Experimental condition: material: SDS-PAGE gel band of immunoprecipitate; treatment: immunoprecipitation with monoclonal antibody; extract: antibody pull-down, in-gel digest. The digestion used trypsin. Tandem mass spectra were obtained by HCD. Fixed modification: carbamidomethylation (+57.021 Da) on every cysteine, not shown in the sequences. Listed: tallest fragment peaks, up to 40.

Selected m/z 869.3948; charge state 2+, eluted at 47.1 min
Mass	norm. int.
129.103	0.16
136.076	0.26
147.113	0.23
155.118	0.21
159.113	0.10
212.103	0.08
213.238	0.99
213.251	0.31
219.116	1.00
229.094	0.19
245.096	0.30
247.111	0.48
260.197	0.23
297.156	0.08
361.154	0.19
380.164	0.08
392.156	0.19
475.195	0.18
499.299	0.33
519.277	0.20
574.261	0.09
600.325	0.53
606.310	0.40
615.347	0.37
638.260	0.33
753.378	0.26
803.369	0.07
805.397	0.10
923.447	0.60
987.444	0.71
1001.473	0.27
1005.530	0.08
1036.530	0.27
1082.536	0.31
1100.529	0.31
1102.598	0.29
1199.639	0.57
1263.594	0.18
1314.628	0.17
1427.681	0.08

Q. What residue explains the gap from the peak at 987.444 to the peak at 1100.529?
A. Delta = 113.085; match: leucine or isoleucine (L/I) (residue mass 113.084).

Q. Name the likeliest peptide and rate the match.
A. M(ox)VNNYISM(ox)FSSGDLK - confident, 99%

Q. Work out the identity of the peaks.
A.
219.116  a2
987.444  y9
923.447  y9-CH4SO
247.111  b2
606.310  y6
638.260  b5
1100.529  y10
1036.530  y10-CH4SO
753.378  y7
136.076  immonium Y
260.197  y2
147.113  y1
519.277  y5
361.154  b3
392.156  int NNY
229.094  int NN
1263.594  y11
475.195  b4
129.103  y1-H2O
574.261  b5-CH4SO
297.156  b3-CH4SO
1427.681  y13-CH4SO

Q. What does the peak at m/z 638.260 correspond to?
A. The ion b5 accounts for m/z 638.260: the first 5 residues (MVNNY), charge 1+.